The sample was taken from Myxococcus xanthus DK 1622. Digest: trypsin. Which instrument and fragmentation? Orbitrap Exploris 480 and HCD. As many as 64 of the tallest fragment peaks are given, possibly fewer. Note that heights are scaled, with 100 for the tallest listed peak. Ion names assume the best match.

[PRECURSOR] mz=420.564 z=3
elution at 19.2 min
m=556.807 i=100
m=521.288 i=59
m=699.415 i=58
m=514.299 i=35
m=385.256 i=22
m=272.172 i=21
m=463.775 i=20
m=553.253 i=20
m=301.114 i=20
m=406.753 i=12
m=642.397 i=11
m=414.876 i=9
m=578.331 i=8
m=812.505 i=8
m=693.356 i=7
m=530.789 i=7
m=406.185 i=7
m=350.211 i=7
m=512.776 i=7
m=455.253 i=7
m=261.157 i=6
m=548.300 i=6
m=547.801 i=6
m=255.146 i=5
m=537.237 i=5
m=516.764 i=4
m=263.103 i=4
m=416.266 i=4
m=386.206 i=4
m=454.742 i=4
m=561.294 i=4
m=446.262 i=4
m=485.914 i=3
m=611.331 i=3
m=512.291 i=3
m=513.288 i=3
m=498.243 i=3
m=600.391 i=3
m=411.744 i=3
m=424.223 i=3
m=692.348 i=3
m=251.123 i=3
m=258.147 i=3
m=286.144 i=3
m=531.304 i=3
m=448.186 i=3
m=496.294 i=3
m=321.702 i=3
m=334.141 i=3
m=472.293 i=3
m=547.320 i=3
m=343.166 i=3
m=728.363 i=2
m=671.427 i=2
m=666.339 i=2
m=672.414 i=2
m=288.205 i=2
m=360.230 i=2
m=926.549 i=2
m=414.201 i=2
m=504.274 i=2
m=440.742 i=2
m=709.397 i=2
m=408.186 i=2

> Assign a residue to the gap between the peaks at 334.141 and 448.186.
Subtraction gives 114.045, which matches the residue mass of asparagine (N) (114.043).

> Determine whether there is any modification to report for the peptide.
None.

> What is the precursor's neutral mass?
1258.670 Da, where the mass equals 3 times (m/z − 1.00728).

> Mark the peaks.
y2: 272.172
y3: 385.256
y4: 514.299
y5: 642.397
y5^2+: 321.702
y6: 699.415
y6^2+: 350.211
y7: 812.505
y7^2+: 406.753
y8: 926.549
y8^2+: 463.775
y9^2+: 521.288
y10^2+: 556.807
b3: 334.141
b4: 448.186
y2-NH3: 255.146
y4-H2O: 496.294
y9-NH3^2+: 512.776
y10-H2O^2+: 547.801
internal KE: 258.147
internal ADN: 301.114
internal ADNL: 414.201
y10-H2O^2+ isotope: 548.300

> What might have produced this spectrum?
FADNLGKELPR
Conf.: 99%

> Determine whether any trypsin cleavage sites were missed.
n = 1; after K7.